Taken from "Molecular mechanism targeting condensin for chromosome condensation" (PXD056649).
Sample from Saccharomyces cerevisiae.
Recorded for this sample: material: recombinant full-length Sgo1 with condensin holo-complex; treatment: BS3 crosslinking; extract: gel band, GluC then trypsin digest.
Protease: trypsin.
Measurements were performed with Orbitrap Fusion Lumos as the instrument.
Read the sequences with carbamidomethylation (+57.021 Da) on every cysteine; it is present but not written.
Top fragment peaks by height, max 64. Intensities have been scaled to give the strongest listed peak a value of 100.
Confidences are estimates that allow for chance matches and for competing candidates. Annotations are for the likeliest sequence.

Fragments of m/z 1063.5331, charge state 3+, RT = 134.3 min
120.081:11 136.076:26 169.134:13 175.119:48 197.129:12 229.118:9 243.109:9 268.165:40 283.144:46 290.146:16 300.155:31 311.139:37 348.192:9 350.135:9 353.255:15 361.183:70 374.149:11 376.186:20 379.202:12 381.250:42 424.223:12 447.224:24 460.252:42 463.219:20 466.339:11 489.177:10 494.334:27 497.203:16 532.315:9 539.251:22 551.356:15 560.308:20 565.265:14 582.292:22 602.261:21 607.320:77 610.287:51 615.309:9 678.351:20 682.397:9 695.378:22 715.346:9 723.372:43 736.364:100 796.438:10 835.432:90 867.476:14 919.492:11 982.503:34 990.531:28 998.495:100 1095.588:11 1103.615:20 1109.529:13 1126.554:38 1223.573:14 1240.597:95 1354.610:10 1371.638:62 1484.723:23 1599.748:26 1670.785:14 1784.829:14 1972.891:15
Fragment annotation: 120.081: imm(F), 136.076: imm(Y), 169.134: PV-CO internal, 175.119: y_1, 197.129: PV internal, 229.118: LD internal, 243.109: NQ internal, 268.165: PVA internal, 283.144: a_2, 290.146: y_2, 300.155: LDA internal, 311.139: b_2, 361.183: y_3, 374.149: MNQ internal, 376.186: FLD internal, 381.250: ALPV internal, 424.223: b_3, 447.224: FLDA internal, 460.252: y_4, 494.334: PVALL internal, 539.251: b_4, 551.356: PVALLG internal, 582.292: a_5, 607.320: y_5, 610.287: b_5, 695.378: a_6, 723.372: b_6, 736.364: y_6, 835.432: y_7, 919.492: b_8, 990.531: b_9, 998.495: y_8, 1103.615: b_10, 1109.529: y_9-NH3, 1126.554: y_9, 1223.573: y_10-NH3, 1240.597: y_10, 1354.610: y_11-NH3, 1371.638: y_11, 1484.723: y_12, 1599.748: y_13, 1670.785: y_14, 1784.829: y_15, 1972.891: y_17
Interpretation: YFLDALPVALLGMNADLMNQYVEFVADR [high, 99%]
Mods: none
Molecular formula: C146H222N34O42S2
Cleavages seen: 24 of 27
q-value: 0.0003
Protein: Ribonucleoside-diphosphate reductase small chain 1 (RNR2, P09938)
Residues: 310-337
Precursor neutral mass: 3187.577 Da